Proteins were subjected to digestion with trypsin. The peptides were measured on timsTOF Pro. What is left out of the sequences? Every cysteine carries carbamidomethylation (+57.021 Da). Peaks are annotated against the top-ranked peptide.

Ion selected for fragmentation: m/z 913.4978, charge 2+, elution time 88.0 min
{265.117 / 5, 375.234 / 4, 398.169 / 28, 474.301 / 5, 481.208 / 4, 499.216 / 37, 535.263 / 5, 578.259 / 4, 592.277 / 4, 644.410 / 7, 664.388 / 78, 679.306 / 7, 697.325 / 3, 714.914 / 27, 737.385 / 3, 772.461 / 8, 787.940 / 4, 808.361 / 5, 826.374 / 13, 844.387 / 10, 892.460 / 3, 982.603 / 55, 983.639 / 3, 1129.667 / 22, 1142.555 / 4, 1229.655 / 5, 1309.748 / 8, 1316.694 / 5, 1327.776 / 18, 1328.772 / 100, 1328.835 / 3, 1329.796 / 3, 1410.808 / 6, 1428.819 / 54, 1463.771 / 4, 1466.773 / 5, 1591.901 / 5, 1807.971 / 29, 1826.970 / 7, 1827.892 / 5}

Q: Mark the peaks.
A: 375.234 is y3 +TVR | 474.301 is y4 +V | 644.410 is y6 +AV | 772.461 is y7 +Q | 982.603 is y9 +PL | 1129.667 is y10 +F | 1327.776 is y12 +PT | 664.388 is y12++ | 1428.819 is y13 +T | 714.914 is y13++ | 1591.901 is y14 +Y | 398.169 is b3 +SFY | 499.216 is b4 +T | 697.325 is b6 +PT | 844.387 is b7 +F | 1309.748 is y12-H2O | 1410.808 is y13-H2O | 787.940 is y14-NH3++ | 481.208 is b4-H2O | 578.259 is b5-H2O | 679.306 is b6-H2O | 826.374 is b7-H2O | 265.117 is int YT

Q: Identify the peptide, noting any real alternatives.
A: {"SFYTPTFPLQAVVTVR": 0.99}

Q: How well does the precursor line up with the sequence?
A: We calculate m/z 913.4960, so the error is +2.0 ppm.

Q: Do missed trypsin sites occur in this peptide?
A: Missed cleavages: none.

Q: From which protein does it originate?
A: Complement C4-B isoform X1 (c4b, A0A6P6R371, Carassius auratus), residues 366 to 381 (not unique: other genes encoding it, 6).